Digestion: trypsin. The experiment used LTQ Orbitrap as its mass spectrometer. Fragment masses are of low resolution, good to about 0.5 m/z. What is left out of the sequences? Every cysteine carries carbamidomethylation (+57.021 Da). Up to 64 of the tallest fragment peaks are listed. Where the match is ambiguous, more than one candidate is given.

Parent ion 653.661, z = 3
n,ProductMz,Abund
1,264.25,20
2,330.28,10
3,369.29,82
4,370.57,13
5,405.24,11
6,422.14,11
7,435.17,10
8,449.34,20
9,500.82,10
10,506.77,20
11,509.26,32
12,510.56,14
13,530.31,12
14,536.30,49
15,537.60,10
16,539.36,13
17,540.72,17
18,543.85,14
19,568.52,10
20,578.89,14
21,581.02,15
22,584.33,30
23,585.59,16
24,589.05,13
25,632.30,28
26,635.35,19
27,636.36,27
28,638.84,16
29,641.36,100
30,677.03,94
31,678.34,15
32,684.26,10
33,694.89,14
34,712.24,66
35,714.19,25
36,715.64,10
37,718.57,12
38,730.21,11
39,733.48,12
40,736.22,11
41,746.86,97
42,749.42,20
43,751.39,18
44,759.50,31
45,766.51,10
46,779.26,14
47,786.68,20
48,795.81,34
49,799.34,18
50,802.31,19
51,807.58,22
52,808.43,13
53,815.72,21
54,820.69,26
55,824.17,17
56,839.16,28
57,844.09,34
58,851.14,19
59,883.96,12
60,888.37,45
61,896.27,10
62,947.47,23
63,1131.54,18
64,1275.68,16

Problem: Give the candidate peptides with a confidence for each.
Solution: NSAAQLEAQLLAAAAS(ph)PPR
Probability: 0.99

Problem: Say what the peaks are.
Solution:
y3 369.29
y4 536.30
y6 678.34
y7 749.42
b13 2+ 641.36
b14 2+ 677.03
b15 2+ 712.24
y5-H3PO4 509.26
y15-H3PO4 2+ 759.50
b16-H3PO4 2+ 746.86
b18-H2O 2+ 883.96
b16 2+ or b17-H3PO4 2+ 795.81
y16 2+ or b18-H3PO4 2+ 844.09

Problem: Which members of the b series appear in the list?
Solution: b13, b14 and b15.

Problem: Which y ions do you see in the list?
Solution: y3, y4, y6 and y7.

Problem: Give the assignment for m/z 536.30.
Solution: The peak at m/z 536.30 is y4: the last 4 residues (SPPR), charge 1+.

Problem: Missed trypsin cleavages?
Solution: No.